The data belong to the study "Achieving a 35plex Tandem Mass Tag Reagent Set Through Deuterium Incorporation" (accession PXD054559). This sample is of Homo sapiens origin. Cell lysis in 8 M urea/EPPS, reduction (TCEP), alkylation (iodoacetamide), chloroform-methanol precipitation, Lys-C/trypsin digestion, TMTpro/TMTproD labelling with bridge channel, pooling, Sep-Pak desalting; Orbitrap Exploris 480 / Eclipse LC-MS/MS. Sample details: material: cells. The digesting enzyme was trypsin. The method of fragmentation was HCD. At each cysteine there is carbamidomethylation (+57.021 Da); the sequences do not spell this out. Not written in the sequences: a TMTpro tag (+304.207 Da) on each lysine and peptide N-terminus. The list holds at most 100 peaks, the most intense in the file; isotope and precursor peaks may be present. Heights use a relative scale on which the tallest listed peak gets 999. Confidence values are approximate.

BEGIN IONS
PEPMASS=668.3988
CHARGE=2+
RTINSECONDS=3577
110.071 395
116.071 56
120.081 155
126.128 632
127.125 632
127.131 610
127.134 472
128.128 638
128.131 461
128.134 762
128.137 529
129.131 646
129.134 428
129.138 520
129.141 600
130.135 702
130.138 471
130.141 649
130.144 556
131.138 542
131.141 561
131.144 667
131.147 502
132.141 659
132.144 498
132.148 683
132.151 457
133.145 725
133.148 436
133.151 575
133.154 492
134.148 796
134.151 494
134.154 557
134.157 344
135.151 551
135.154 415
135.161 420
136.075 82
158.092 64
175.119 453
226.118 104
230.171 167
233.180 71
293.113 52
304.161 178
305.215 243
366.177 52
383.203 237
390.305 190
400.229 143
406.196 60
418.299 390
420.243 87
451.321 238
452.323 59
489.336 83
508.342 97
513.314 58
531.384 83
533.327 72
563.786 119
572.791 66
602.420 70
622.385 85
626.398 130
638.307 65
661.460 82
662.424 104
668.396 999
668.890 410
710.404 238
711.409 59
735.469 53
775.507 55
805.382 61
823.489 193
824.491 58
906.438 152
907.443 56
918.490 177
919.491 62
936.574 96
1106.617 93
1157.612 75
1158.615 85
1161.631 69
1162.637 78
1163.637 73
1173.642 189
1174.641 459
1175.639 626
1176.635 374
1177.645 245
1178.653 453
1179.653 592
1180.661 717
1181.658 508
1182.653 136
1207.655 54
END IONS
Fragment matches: 175.119 = y1, 400.229 = y3, 513.314 = y4, 626.398 = y5, 418.299 = b1, 710.404 = b3, 823.489 = b4, 936.574 = b5, 158.092 = y1-17, 383.203 = y3-17, 390.305 = a1, 406.196 = int. YEI, 136.075 = Imm-Y, 305.215 = intact tag, 126.128 = reporter, 127.125 = reporter, 127.131 = reporter, 127.134 = reporter, 128.128 = reporter, 128.131 = reporter, 128.134 = reporter, 128.137 = reporter, 129.131 = reporter, 129.134 = reporter, 129.138 = reporter, 129.141 = reporter, 130.135 = reporter, 130.138 = reporter, 130.141 = reporter, 130.144 = reporter, 131.138 = reporter, 131.141 = reporter, 131.144 = reporter, 131.147 = reporter, 132.141 = reporter, 132.144 = reporter, 132.148 = reporter, 132.151 = reporter, 133.145 = reporter, 133.148 = reporter, 133.151 = reporter, 133.154 = reporter, 134.148 = reporter, 134.151 = reporter, 134.154 = reporter, 134.157 = reporter, 135.151 = reporter, 135.154 = reporter, 135.161 = reporter, 711.409 = b3 13C, 824.491 = b4 13C
What it could be:
1. IYEILPQR (99%)
Formula: C56[13C]7H103N13[15N]2O16; Share of listed intensity explained: 70%; Cleavages seen: 5 of 7; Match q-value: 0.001; Organism: Homo sapiens; Precursor neutral mass: 1334.783 Da; Order not shown by the fragments: Y2-E3, P6-Q7